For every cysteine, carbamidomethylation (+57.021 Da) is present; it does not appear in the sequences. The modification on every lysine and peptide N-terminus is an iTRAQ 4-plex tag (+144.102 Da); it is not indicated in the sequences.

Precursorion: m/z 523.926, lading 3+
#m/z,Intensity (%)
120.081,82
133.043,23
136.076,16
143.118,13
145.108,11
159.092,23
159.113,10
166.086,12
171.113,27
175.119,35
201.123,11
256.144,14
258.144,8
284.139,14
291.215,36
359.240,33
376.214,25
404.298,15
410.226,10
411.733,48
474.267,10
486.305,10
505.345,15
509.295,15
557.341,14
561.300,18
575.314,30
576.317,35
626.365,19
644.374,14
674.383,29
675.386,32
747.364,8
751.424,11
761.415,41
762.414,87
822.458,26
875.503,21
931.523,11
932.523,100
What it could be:
* QHVLEAFQFCF: 0.99
Mods: only the fixed ones | Elemental formula: C71[13C]3H104N17[15N]O18S | Cleavages seen: 5 of 10 | Source protein: D-3-phosphoglycerate dehydrogenase (Phgdh, Q61753) | Organism: Mus musculus | Precursor neutral mass: 1568.756 Da
Explained peaks: imm. F = 120.081, imm. C(cam) = 133.043, intact tag = 145.108, y1 = 166.086, b5++ = 376.214, b2 = 410.226, b6++ = 411.733, b3 = 509.295, b5 = 751.424, b6 = 822.458

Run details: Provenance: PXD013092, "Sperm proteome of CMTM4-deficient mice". Biological source: Mus musculus. Conditions of this sample: material: sperm; itraq mix: Cmtm4 knockout and wild type. The digestion used trypsin. Instrument for these spectra: Q Exactive.